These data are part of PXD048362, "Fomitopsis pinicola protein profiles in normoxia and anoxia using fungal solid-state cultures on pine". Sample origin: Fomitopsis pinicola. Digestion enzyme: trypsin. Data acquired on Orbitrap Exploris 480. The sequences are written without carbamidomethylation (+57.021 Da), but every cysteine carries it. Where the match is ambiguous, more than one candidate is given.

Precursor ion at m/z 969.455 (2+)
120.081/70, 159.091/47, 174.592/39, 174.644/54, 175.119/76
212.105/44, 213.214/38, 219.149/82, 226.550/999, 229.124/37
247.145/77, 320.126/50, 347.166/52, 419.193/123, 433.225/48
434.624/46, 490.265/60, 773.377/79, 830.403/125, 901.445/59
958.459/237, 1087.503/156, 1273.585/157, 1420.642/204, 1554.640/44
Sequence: VFGDVFWEGAGPTEVGDR
Confidence: 99%
Modified residues: none; Molecular formula: C88H124N22O28; Matched intensity: 55%; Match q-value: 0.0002; Protein: FAD/NAD-binding domain-containing protein (FOMPIDRAFT_129535, S8DSZ9); Protein positions: 412-429; Precursor neutral mass: 1936.895 Da; Order taken from the database: V1-F2, G3-D4, P12-V15, G16-D17
Assignments: y1 = 175.119 | y3 = 347.166 | y7 = 773.377 | y8 = 830.403 | y9 = 901.445 | y10 = 958.459 | y11 = 1087.503 | y12 = 1273.585 | y13 = 1420.642 | b2 = 247.145 | b4 = 419.193 | a2 = 219.149 | int. FGD = 320.126 | int. VFW = 433.225 | F immonium = 120.081 | W immonium = 159.091